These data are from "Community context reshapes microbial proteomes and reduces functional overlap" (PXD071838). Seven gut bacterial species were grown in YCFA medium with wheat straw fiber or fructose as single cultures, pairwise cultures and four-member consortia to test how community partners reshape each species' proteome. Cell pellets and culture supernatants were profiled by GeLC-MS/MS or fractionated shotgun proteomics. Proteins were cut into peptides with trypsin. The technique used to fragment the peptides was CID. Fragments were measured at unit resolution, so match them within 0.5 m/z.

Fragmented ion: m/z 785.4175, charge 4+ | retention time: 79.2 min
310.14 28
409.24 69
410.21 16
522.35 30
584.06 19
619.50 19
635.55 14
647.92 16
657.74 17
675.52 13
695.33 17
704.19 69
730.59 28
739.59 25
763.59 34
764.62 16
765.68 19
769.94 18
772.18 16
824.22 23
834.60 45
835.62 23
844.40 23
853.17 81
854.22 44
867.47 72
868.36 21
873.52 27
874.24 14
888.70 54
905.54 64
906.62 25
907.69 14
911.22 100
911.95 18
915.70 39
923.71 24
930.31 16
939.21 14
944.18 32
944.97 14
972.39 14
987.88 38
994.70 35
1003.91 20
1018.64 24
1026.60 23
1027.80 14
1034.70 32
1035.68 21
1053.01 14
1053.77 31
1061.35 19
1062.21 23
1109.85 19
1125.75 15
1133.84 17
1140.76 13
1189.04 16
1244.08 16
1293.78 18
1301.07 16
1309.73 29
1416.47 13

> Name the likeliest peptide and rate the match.
SIAQFQNTQFQLANLATEVEAAQLLVYK (confident, 99%)

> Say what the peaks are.
y2 at 310.14, y3 at 409.24, y3 13C at 410.21, y4 at 522.35, y5 at 635.55, b6 at 675.52, y6 at 763.59, y6 13C at 764.62, y14-H2O^2+ at 765.68, y7 at 834.60, y7 13C at 835.62, b15^2+ at 853.17, y16^2+ at 867.47, b8-NH3 at 873.52, b16^2+ at 888.70, y8 at 905.54, y8 13C at 906.62, y17^2+ at 923.71, b17-H2O^2+ at 930.31, b17^2+ at 939.21, y18^2+ at 987.88, b18-H2O^2+ at 994.70, b18^2+ at 1003.91, b9 at 1018.64, y9 at 1034.70, y9 13C at 1035.68, b19^2+ at 1053.01, y19^2+ at 1061.35, y10 at 1133.84, b22^2+ at 1189.04, b11 at 1293.78

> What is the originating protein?
Butyryl-CoA dehydrogenase (SAMN02745229_03520, A0A1M6DH61, Butyrivibrio fibrisolvens), residues 281 to 308.

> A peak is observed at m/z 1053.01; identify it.
The signal at m/z 1053.01 is annotated b19^2+: the first 19 residues (SIAQFQNTQFQLANLATEV), charge 2+.